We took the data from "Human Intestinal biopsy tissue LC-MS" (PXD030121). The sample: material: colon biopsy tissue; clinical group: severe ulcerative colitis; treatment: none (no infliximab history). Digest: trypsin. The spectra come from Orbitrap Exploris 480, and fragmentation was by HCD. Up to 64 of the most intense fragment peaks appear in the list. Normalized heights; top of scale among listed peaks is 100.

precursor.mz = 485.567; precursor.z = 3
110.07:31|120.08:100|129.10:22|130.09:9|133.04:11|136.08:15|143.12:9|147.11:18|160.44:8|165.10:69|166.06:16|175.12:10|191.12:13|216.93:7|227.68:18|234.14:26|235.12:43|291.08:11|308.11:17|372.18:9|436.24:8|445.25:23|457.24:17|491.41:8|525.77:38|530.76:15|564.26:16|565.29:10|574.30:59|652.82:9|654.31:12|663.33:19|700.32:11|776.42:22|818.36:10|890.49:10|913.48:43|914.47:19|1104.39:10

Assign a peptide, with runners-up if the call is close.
{"FC(cam)PHHLVNSESK": "99%"}

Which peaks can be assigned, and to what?
110.07: imm. H
120.08: imm. F
129.10: y1-H2O
130.09: y1-NH3
133.04: imm. C(cam)
147.11: y1
234.14: y2
235.12: int. PH
308.11: b2
457.24: y8^2+
525.77: y9^2+
564.26: y5
565.29: y10-H2O^2+
574.30: y10^2+
654.31: y11^2+
663.33: y6
776.42: y7
913.48: y8